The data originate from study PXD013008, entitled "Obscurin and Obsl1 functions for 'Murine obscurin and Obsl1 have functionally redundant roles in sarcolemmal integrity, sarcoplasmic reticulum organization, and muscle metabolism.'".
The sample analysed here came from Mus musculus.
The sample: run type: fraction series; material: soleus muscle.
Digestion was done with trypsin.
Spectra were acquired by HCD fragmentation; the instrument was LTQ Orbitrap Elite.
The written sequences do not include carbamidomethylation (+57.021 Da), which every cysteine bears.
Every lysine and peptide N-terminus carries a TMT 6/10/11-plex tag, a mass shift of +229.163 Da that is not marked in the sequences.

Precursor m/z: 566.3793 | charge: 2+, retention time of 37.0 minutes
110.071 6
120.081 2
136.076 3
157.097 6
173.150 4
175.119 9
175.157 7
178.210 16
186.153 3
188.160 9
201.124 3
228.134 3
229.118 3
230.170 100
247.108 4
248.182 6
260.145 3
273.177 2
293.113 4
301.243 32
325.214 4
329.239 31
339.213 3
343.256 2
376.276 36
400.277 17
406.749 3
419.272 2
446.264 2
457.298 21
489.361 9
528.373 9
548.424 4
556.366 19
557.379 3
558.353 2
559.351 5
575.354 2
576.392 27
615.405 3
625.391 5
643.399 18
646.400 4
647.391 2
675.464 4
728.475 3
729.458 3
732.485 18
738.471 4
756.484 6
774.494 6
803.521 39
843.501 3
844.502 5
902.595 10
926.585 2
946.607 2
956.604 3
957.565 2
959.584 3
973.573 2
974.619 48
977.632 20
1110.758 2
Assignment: VAGVSLK
Confidence in the match: 99%
Molecular formula: C46[13C]8H96N10[15N]2O13; Monoisotopic mass: 1130.7429 Da; Mass error: +1.0 ppm; Intensity explained: 64%; Cleavages seen: 6 of 6; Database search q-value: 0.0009; Precursor neutral mass: 1130.744 Da
Assignments: 157.097: int(GV) | 201.124: int(SL) | 228.134: int(AGV) | 230.170: intact tag | 301.243: a1 | 329.239: b1 | 376.276: y1 | 400.277: b2 | 457.298: b3 | 489.361: y2 | 528.373: a4 | 556.366: b4 | 557.379: prec-H2O++ | 576.392: y3 | 615.405: a5 | 625.391: b5-H2O | 643.399: b5 | 675.464: y4 | 732.485: y5 | 738.471: b6-H2O | 756.484: b6 | 803.521: y6